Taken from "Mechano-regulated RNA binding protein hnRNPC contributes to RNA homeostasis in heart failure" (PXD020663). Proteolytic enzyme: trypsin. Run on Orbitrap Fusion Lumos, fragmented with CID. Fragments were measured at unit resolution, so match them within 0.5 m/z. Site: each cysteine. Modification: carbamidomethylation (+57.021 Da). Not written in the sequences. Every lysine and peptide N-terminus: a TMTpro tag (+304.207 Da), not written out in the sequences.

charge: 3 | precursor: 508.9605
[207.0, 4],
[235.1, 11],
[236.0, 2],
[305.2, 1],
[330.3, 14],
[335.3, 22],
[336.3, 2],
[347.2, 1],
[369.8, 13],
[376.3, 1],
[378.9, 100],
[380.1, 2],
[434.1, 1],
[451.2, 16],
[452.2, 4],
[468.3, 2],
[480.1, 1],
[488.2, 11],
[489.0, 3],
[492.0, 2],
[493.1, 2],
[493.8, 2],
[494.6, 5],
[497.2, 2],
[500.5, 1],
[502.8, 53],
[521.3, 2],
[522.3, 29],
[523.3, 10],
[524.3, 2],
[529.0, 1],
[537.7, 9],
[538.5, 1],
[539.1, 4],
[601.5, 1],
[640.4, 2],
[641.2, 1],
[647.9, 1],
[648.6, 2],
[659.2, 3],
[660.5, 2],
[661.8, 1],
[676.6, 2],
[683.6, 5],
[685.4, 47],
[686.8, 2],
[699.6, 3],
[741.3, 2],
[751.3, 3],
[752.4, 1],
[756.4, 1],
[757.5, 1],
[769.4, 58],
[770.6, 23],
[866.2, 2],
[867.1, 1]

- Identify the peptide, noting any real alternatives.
  YATEPHAK
P(correct): 0.99

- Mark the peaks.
  378.9 y4(2+), 769.4 b4, 522.3 y2, 451.2 y1, 330.3 y3(2+), 235.1 b1(2+), 523.3 y2 isotope, 537.7 b7(2+), 452.2 y1 isotope, 539.1 b2, 751.3 b4-H2O, 659.2 y3, 468.3 b1, 640.4 b3, 493.1 b6-H2O(2+), 752.4 b4-H2O isotope

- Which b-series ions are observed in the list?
  b1, b2, b3, b4 and b7.

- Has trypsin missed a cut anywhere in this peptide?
  Missed cleavages: none.

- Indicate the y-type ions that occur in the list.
  y1, y2, y3 and y4.